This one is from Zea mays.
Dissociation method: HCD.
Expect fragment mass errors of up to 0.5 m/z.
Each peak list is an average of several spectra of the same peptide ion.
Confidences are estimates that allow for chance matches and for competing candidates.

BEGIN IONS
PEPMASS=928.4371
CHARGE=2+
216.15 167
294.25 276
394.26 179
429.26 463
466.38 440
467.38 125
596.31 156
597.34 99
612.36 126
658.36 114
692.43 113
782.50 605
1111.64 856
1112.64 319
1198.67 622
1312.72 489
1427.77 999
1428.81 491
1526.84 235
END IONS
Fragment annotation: {"294.25": "y2", "466.38": "y4", "782.50": "y8", "1111.64": "y11", "1198.67": "y12", "1312.72": "y13", "1427.77": "y14", "1526.84": "y15", "216.15": "b3", "429.26": "b5", "658.36": "b7", "467.38": "y4 13C", "1112.64": "y11 13C", "1428.81": "y14 13C"}
Suggested sequence: SAGNVDNSVETSSAATAFK
Probability: 99%
Modifications: none; Monoisotopic mass: 1854.8595 Da; Explained intensity: 90%; Bonds covered: 9 of 18; Order not fixed by the main ion series: S1-G3, V9-T11, S12-A15, T16-A17, F18-K19